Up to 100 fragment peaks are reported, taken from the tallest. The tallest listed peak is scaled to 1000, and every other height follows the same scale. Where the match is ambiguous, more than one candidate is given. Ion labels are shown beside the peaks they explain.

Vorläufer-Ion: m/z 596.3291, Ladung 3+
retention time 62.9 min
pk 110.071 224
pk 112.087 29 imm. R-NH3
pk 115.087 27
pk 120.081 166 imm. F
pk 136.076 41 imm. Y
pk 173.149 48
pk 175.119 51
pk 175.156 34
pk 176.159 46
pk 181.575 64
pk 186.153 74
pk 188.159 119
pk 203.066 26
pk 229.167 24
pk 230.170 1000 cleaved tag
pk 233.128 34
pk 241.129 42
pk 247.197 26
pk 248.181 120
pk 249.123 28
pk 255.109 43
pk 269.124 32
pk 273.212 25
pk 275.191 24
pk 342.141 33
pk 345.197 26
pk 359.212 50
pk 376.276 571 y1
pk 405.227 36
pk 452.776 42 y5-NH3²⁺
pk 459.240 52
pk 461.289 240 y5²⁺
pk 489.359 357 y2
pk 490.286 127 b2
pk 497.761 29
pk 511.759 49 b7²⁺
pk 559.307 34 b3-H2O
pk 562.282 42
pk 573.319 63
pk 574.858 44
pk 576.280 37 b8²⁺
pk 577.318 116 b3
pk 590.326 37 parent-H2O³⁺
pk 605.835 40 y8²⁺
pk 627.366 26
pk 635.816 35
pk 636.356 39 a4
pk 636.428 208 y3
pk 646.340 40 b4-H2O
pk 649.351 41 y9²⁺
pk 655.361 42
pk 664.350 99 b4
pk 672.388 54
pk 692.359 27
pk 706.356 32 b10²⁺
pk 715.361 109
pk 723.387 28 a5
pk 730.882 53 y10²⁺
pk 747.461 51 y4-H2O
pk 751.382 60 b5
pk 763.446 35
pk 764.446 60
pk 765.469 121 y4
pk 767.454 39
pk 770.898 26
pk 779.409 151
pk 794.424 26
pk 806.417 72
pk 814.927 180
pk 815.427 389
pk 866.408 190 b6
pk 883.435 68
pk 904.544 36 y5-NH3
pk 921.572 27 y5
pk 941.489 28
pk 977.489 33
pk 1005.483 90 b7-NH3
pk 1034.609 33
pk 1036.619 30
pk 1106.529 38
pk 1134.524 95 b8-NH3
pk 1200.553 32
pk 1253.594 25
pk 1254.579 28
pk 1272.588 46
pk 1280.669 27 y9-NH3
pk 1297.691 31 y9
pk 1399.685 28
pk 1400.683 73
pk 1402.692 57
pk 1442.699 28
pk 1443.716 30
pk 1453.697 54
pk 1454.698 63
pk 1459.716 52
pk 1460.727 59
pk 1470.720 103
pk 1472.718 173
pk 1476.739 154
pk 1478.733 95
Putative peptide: [+229.1629]-PYSSSDREFLK[+229.1629]
Confidence: 99%
Mods: a TMT 6/10/11-plex tag on the N-terminus and a TMT 6/10/11-plex tag on K11
Molecular formula: C75[13C]8H129N17[15N]2O24
Theoretical neutral mass: 1785.9667 Da
Error: -0.7 ppm
Bonds covered: 10 of 10
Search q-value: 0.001
Protein: Alpha-tubulin N-acetyltransferase 1 (Atat1, Q8K341)
Residues: 234-244
Neutral mass: 1785.965 Da

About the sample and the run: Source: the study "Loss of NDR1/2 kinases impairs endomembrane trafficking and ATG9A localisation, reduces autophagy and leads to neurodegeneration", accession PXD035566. Material from Mus musculus was analysed. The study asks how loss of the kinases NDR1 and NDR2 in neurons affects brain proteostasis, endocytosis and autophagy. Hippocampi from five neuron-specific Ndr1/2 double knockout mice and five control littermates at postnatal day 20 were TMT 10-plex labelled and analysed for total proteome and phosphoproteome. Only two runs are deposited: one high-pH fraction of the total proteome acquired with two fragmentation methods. Sample conditions: strain: C57BL/6J background; material: hippocampus; time: postnatal day 20; extract: total proteome (phospho-enrichment flow-through), high-pH reversed-phase fraction; tmt mix: 5 control and 5 Ndr1/2 double knockout hippocampi; fraction: high-pH fraction 4. The sample was digested using trypsin. Spectra were acquired by HCD fragmentation; the instrument was Orbitrap Eclipse.